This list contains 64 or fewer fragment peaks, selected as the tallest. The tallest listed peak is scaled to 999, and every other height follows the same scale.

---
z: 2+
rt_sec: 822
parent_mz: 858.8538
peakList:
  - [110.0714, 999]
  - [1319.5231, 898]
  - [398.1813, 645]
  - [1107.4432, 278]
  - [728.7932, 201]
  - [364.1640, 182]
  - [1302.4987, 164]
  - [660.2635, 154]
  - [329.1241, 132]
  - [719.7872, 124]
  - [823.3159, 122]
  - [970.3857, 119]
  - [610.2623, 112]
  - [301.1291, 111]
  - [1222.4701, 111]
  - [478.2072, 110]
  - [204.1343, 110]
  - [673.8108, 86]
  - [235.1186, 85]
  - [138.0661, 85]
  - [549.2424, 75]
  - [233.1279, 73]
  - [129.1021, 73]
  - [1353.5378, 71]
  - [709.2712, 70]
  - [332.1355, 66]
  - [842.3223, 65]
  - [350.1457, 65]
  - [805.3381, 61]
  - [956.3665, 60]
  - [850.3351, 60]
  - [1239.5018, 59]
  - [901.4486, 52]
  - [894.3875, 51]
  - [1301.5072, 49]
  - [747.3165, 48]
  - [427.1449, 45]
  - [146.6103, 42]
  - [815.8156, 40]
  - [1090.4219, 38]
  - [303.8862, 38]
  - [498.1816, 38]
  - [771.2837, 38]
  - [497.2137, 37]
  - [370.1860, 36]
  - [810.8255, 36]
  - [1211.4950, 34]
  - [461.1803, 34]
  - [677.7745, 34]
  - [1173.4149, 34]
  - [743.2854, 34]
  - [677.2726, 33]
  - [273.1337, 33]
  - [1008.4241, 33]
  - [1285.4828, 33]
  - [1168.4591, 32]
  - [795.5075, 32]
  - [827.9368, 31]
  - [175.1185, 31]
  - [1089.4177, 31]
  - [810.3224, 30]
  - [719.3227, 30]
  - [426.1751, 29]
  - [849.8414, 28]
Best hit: PYHPDHFNC(+57.02)ANC(+57.02)GK
ID confidence: 99%
Molecular formula: C73H101N23O22S2
Explained intensity: 84%
Cleavages seen: 12 of 13
Neutral mass: 1715.693 Da
Termini: one end was not made by the enzyme
Order taken from the database: G13-K14
Ion assignments: immonium H = 110.0714 | y11 = 1319.5231 | b3 = 398.1813 | y9 = 1107.4432 | y12²⁺ = 728.7932 | y3 = 364.1640 | y11-NH3 = 1302.4987 | y11²⁺ = 660.2635 | y12-H2O²⁺ = 719.7872 | y7 = 823.3159 | y8 = 970.3857 | b5 = 610.2623 | internal-YH = 301.1291 | y10 = 1222.4701 | y4 = 478.2072 | y2 = 204.1343 | internal-HP = 235.1186 | y5 = 549.2424 | a2 = 233.1279 | y1-H2O = 129.1021 | b11 = 1353.5378 | y6 = 709.2712 | internal-HPD = 350.1457 | precursor-NH3²⁺ = 850.3351 | b10 = 1239.5018 | b7 = 894.3875 | y11-H2O = 1301.5072 | b6 = 747.3165 | y9-NH3 = 1090.4219 | internal-PDHFNC(+57.02) = 771.2837 | internal-PDHF = 497.2137 | a3 = 370.1860 | y13²⁺ M+1 = 810.8255 | a10 = 1211.4950 | y4-NH3 = 461.1803 | b11²⁺ M+1 = 677.7745 | b11²⁺ = 677.2726 | internal-YH-CO = 273.1337 | b8 = 1008.4241 | b9 = 1168.4591 | y13²⁺ = 810.3224 | a6 = 719.3227 | precursor-H2O²⁺ = 849.8414

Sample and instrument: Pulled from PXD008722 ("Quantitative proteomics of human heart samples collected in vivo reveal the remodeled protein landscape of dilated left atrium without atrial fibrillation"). Organism of origin: Homo sapiens. Recorded for this sample: material: right atrium biopsy; clinical group: mitral valve regurgitation; fraction: 9. The proteins underwent trypsin digestion. MS instrument: Q Exactive | fragmentation: HCD.